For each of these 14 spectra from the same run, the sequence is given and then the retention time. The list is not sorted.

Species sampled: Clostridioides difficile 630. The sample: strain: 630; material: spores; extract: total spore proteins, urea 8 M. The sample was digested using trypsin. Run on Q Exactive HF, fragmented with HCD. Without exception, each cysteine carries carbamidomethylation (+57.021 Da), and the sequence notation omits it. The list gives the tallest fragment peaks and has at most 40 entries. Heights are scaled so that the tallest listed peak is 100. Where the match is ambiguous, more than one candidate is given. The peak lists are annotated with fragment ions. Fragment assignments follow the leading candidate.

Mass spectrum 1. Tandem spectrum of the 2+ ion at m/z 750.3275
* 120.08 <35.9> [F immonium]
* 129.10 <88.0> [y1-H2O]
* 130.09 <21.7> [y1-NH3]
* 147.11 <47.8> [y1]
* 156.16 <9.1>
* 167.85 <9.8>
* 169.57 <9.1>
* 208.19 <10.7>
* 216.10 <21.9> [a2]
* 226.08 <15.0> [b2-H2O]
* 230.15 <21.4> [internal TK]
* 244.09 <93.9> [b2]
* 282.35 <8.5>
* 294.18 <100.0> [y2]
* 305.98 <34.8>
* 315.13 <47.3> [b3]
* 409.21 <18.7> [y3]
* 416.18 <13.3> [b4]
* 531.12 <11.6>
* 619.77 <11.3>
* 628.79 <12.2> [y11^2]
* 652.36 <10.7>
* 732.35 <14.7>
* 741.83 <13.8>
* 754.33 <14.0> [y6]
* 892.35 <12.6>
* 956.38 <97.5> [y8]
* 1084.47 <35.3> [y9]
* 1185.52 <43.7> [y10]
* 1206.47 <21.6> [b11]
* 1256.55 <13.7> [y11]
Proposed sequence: NEATKSDETDDFK
Confidence: near certain
Alternative assignments: none close
RT: 17.8 min

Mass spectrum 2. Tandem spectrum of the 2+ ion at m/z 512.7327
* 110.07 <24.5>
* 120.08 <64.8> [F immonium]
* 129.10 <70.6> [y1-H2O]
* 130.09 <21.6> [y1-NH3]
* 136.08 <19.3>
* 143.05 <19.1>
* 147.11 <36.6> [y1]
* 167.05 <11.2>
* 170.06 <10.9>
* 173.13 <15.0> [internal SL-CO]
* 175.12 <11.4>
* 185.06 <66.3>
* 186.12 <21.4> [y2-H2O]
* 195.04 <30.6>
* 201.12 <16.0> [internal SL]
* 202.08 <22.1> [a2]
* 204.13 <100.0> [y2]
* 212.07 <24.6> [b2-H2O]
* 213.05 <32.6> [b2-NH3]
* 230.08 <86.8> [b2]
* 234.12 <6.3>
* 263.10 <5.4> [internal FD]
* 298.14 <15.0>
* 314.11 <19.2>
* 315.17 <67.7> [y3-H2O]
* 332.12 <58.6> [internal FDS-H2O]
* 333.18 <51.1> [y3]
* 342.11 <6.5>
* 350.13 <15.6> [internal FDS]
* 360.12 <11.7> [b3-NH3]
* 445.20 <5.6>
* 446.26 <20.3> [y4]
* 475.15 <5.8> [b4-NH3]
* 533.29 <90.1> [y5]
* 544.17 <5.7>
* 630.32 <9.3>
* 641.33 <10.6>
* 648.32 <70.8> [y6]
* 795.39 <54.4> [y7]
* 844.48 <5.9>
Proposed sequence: DNFDSLEGK
Confidence: near certain
Alternative assignments: none close
RT: 36.6 min

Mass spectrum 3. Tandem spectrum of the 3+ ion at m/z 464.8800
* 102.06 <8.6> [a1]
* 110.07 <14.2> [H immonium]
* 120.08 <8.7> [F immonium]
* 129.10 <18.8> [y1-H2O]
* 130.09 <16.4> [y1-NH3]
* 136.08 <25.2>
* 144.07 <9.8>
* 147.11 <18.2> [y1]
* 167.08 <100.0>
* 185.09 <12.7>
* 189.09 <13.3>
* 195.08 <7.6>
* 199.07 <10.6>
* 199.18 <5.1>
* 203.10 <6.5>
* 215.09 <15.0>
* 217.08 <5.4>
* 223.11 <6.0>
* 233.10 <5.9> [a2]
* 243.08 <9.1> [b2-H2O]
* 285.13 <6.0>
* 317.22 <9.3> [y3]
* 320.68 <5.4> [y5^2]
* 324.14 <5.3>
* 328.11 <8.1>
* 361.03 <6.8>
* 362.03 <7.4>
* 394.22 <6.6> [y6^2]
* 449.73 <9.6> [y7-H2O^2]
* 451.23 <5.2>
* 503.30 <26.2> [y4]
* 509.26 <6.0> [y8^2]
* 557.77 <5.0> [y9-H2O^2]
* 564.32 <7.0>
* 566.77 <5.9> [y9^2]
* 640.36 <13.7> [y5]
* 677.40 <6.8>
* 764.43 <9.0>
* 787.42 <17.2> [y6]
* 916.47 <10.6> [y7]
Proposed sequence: EMDTEFHWGLK
Confidence: near certain
Alternative assignments: none close
RT: 63.8 min

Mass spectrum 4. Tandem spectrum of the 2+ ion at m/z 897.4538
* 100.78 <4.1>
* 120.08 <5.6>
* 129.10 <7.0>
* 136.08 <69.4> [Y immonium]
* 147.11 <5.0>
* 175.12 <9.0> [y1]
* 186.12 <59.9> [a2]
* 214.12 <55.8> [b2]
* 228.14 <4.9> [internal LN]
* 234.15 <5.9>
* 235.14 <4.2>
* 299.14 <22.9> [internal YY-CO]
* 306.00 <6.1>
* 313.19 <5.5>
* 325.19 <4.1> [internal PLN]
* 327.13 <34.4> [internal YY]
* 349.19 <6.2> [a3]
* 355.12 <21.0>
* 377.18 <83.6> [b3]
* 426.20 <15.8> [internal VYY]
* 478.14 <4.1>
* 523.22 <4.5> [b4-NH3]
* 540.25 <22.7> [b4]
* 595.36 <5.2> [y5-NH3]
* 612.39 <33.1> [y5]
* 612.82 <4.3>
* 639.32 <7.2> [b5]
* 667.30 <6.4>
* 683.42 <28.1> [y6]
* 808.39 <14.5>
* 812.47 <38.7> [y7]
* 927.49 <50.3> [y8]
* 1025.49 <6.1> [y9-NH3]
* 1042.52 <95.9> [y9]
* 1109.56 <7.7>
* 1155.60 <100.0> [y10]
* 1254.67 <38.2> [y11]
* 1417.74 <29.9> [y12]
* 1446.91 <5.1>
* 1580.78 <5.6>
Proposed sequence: NVYYVLDDEAPLNLR
Confidence: near certain
Alternative assignments: none close
RT: 83.1 min

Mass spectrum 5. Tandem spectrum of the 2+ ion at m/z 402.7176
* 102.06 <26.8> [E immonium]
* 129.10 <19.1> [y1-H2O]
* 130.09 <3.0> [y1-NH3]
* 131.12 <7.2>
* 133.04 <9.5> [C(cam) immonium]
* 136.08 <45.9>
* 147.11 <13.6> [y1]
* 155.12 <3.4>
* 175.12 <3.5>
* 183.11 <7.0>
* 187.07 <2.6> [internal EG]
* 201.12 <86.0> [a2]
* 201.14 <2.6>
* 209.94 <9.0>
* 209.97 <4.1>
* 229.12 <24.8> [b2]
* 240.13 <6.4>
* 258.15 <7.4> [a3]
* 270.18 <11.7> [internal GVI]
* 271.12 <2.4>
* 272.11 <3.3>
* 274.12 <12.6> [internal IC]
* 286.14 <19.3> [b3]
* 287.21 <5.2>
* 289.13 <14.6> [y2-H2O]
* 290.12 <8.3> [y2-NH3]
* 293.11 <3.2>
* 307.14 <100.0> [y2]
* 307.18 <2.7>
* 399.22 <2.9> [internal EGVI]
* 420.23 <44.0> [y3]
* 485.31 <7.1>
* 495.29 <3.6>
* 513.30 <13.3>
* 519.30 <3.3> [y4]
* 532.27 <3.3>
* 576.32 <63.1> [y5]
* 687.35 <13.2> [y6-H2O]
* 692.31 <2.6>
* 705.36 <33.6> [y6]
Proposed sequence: VEGVICK
Confidence: near certain
Alternative assignments: none close
RT: 22.8 min

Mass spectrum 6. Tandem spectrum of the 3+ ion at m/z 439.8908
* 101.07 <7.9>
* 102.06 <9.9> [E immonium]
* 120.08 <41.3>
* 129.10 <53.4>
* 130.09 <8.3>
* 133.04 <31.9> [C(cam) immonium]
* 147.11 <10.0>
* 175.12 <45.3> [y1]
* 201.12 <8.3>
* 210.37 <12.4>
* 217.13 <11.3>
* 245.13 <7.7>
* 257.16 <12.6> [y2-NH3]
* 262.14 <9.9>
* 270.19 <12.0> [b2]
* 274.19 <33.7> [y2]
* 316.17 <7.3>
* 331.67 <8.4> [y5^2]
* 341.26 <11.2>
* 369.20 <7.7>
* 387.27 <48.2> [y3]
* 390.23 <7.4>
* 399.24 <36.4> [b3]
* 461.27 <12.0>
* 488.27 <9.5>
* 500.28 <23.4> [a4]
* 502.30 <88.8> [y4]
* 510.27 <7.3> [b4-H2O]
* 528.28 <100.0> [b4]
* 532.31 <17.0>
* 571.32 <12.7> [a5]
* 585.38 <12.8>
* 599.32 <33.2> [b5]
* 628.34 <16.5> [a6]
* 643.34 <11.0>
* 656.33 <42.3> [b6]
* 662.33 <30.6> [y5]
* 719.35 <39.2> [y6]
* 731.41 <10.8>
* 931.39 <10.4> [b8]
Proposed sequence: RLEEAGCDIVR
Confidence: near certain
Alternative assignments: none close
RT: 29.9 min

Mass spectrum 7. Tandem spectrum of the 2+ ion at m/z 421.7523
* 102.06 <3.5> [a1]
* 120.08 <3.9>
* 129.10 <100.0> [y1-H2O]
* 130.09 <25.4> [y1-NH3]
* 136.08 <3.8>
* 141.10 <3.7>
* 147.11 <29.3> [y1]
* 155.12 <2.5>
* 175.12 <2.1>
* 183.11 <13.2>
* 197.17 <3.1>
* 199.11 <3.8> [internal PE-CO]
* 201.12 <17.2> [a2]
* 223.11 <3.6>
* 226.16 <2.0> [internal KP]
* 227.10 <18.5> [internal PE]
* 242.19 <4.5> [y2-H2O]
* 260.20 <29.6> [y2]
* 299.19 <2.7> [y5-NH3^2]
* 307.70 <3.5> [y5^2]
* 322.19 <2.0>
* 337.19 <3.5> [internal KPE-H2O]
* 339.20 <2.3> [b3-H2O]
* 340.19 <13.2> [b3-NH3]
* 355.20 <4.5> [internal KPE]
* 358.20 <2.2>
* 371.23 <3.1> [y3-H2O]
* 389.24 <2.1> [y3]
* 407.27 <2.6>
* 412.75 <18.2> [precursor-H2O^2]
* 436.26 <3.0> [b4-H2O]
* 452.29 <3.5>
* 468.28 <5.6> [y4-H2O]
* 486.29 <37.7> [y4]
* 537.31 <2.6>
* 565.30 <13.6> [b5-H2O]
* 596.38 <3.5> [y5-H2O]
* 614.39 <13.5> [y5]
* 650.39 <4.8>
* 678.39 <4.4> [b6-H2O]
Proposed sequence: EVKPELK
Confidence: near certain
Alternative assignments: none close
RT: 18.4 min

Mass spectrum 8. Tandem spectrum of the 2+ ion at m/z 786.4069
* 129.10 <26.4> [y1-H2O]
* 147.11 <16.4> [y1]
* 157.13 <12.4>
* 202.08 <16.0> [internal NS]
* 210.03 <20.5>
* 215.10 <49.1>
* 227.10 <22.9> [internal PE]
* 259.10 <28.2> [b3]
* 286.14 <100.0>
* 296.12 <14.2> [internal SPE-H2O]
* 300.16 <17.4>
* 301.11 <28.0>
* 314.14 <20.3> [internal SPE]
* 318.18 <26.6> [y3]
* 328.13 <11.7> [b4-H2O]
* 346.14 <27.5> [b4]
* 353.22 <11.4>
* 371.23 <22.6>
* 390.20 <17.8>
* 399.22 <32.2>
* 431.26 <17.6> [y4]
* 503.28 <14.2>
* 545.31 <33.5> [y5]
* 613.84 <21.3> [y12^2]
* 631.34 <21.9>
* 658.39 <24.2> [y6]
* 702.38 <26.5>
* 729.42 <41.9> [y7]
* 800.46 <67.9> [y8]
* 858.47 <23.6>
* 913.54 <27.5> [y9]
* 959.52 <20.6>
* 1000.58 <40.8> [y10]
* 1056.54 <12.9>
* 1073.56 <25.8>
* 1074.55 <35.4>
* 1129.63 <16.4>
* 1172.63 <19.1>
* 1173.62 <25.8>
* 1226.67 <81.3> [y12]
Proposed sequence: SGNSPESLAALNLGNK
Confidence: near certain
Alternative assignments: none close
Looks chimeric with: VDAIVNTGVAGALNEK, 2+, precursor 785.93. Ions: 215.10 = b2; 286.14 = b3; 390.20 = y3; 399.22 = b4; 503.28 = y4; 631.34 = y6; 702.38 = y7; 858.47 = y9; 959.52 = y10; 1073.56 = y11; 1172.63 = y12
RT: 61.3 min

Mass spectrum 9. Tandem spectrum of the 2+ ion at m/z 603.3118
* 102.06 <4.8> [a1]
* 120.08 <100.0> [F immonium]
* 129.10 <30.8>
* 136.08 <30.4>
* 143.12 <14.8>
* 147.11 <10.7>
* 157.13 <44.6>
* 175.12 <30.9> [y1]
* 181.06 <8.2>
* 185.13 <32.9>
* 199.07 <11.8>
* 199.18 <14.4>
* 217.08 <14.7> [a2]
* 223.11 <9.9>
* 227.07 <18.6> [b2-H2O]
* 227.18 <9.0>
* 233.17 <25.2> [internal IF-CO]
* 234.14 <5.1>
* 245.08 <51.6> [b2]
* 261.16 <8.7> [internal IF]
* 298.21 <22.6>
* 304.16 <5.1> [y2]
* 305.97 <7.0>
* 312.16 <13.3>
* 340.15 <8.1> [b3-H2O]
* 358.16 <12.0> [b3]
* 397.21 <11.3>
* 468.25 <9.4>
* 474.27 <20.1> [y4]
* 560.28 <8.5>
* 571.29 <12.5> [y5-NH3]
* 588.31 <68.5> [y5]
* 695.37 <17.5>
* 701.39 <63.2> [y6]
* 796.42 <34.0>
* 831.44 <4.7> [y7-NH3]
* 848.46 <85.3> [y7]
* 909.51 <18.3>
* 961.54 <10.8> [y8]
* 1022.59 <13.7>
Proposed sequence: EDIFLNGIER
Confidence: near certain
Alternative assignments: none close
Looks chimeric with: AILLTGGIAYSK, 2+, precursor 603.86. Ions: 147.11 = y1; 185.13 = b2; 234.14 = y2; 298.21 = b3; 397.21 = y3; 468.25 = y4; 695.37 = y7; 796.42 = y8; 909.51 = y9; 1022.59 = y10
RT: 67.8 min

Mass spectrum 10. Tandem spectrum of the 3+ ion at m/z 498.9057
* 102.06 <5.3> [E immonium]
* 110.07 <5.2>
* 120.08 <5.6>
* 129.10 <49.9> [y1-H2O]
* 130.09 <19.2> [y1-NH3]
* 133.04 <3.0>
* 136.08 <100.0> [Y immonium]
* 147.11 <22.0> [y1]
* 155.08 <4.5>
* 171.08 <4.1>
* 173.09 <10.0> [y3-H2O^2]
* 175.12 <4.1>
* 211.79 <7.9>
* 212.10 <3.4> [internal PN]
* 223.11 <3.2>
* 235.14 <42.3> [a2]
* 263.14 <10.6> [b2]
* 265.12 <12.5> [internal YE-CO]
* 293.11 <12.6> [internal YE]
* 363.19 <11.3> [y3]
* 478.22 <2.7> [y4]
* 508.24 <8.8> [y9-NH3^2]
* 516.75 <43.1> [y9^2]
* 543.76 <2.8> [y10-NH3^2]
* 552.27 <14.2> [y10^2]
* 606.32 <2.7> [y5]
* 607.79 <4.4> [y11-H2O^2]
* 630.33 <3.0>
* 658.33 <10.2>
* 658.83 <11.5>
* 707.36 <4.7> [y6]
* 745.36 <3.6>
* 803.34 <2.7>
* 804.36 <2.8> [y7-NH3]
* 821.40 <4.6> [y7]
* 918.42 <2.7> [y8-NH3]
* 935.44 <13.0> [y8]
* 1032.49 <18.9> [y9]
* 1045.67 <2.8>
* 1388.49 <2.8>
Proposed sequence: VYEAPNNTKDSEK
Confidence: near certain
Alternative assignments: none close
RT: 16.2 min

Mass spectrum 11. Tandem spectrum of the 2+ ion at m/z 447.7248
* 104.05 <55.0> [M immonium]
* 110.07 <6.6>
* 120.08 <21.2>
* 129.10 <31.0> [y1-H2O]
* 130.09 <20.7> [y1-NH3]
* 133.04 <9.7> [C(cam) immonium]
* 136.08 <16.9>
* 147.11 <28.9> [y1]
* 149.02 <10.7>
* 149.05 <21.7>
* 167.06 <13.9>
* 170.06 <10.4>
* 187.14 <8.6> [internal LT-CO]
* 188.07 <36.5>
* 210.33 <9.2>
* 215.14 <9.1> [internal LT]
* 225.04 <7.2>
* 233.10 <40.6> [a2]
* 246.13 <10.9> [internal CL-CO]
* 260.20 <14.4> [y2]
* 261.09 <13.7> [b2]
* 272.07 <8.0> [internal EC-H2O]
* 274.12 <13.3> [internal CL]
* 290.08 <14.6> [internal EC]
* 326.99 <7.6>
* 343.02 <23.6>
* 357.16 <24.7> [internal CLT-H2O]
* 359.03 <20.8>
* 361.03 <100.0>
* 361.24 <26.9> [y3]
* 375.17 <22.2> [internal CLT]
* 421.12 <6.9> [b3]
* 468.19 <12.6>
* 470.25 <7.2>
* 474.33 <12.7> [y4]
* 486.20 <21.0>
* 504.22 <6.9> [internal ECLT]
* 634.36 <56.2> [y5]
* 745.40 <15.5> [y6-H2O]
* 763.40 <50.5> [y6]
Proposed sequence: MECLTIK
Confidence: near certain
Alternative assignments: none close
RT: 39.3 min

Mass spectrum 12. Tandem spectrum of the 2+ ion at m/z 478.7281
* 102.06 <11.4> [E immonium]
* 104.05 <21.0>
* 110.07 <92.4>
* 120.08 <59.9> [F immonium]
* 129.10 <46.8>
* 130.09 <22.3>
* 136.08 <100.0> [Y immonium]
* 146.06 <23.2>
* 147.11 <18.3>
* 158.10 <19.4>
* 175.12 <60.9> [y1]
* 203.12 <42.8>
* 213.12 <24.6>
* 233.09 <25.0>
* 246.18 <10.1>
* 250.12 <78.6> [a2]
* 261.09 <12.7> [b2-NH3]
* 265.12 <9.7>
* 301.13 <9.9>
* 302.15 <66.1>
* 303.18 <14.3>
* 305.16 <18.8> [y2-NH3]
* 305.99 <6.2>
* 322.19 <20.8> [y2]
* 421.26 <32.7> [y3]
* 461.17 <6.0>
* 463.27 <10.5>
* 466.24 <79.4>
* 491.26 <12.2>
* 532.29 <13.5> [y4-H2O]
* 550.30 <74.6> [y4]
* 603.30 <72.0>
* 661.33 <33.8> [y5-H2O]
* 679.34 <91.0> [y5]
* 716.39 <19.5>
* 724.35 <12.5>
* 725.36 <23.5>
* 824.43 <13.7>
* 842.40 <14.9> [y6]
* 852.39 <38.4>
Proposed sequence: NYEEVFR
Confidence: near certain
Alternative assignments: none close
RT: 40.2 min

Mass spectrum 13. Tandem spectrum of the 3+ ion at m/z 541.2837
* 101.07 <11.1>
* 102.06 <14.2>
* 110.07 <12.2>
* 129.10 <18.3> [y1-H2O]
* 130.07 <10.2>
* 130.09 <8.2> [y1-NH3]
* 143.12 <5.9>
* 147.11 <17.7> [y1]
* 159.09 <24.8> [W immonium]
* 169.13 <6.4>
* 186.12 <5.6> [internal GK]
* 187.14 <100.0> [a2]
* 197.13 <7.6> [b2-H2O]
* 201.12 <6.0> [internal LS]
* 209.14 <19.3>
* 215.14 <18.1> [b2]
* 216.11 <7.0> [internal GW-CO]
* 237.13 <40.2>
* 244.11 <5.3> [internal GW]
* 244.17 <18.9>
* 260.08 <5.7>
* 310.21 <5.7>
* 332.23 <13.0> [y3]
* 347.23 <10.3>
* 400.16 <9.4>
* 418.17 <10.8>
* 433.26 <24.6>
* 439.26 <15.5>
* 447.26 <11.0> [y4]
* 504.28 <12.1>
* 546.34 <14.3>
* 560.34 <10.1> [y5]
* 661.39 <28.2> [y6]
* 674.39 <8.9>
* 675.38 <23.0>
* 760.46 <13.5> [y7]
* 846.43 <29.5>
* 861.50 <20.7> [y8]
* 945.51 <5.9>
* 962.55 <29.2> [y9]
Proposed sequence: TLSDGWTTVTIDGKK
Confidence: near certain
Alternative assignments: none close
RT: 54.9 min

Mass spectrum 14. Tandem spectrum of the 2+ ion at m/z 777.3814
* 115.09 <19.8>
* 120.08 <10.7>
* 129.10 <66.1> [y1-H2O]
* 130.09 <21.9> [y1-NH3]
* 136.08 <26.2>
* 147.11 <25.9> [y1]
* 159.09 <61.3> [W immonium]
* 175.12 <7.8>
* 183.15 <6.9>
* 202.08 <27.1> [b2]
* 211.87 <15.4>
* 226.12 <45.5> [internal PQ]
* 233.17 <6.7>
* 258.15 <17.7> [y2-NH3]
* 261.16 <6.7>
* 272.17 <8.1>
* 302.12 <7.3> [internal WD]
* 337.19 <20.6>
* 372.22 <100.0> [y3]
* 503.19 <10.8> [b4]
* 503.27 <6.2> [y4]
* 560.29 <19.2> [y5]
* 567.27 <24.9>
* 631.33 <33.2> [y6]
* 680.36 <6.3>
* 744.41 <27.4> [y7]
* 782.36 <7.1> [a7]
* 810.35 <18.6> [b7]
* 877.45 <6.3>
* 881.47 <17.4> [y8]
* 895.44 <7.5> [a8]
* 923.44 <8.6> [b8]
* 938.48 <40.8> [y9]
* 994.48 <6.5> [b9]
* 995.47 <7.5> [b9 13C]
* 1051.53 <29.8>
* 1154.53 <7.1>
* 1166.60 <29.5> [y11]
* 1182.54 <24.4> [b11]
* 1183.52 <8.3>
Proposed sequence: SNWDLGHLAGMPQK
Confidence: near certain
Alternative assignments: none close
RT: 62.4 min